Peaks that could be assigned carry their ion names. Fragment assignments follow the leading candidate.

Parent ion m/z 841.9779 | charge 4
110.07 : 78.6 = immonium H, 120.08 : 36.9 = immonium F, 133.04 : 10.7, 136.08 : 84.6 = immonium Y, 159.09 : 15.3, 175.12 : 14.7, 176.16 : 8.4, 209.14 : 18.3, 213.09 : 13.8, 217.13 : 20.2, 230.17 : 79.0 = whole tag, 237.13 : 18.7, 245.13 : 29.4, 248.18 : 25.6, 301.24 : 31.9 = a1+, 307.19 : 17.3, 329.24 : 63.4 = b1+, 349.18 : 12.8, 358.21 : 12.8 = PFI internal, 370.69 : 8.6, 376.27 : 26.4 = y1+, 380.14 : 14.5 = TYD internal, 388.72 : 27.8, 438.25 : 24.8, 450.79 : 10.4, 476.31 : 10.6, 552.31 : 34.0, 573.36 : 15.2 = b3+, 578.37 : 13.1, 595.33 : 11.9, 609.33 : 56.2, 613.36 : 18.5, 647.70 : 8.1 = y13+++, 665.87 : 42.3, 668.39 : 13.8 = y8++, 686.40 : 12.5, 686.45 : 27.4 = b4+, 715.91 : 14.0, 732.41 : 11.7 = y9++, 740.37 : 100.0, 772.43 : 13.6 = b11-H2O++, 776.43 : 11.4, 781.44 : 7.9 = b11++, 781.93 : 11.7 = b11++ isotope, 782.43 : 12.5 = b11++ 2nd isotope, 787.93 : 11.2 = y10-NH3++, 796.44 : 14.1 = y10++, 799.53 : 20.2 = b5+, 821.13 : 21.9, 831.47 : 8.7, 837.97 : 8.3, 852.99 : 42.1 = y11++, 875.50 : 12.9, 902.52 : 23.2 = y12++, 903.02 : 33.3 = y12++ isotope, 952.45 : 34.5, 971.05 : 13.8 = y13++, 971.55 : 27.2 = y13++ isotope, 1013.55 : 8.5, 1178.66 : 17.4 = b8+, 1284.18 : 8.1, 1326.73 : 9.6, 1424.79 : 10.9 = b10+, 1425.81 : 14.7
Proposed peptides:
  [TMT6plex]-VPFILTYDFVHVIQQGK[TMT6plex]TNNSEK[TMT6plex]: very high
Elemental formula: C147[13C]12H249N34[15N]3O42
Bonds covered: 12 of 22
Order not fixed by the main ion series: P2-F3, T6-D8, F9-V10, G16-E22

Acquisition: Taxon: Mus musculus. Sample details: material: CD4+ T cell blasts; extract: streptavidin affinity purification; mixed: p110δ-AviTag vs control pull-down, unstimulated vs TCR-stimulated. The protein sample was treated with trypsin for digestion. Note that the data were acquired on Q Exactive Plus with HCD fragmentation.